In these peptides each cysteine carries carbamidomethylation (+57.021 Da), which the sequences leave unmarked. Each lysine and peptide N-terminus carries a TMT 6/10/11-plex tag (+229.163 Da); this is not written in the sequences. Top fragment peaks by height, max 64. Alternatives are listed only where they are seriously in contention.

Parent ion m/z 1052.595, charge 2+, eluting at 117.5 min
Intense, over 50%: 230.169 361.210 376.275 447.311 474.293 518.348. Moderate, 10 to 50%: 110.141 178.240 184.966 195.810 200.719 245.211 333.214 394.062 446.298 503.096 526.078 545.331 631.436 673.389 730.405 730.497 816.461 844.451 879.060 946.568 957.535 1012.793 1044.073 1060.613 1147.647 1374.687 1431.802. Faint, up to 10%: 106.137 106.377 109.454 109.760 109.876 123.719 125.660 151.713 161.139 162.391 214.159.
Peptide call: MIAQGNLSNTDVLAAK (0.99)
Mods: only the fixed ones
Elemental formula: C85[13C]8H160N22[15N]2O28S
Bond coverage: 14 of 15
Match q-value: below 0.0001
From protein: Ubiquinol-cytochrome c reductase core protein 2 (UQCRC2, A0ABI7YQ76)
Location: 360-375
Species: Felis catus
Precursor neutral mass: 2103.175 Da
Residues whose order the peaks leave open: T10-D11
Ion assignments: 230.169 intact tag, 333.214 a(1), 361.210 b(1), 376.275 y(1), 446.298 a(2), 447.311 y(2), 474.293 b(2), 518.348 y(3), 545.331 b(3), 631.436 y(4), 673.389 b(4), 730.405 b(5), 730.497 y(5), 816.461 a(6), 844.451 b(6), 946.568 y(7), 957.535 b(7), 1044.073 precursor-NH3^2+, 1060.613 y(8), 1147.647 y(9), 1374.687 b(11), 1431.802 y(12)

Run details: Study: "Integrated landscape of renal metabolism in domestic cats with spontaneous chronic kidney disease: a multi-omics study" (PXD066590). The sample was prepared from Felis catus. Experimental condition: material: kidney cortex. Enzymatic digestion was performed using trypsin. Instrument used: Orbitrap Fusion Lumos.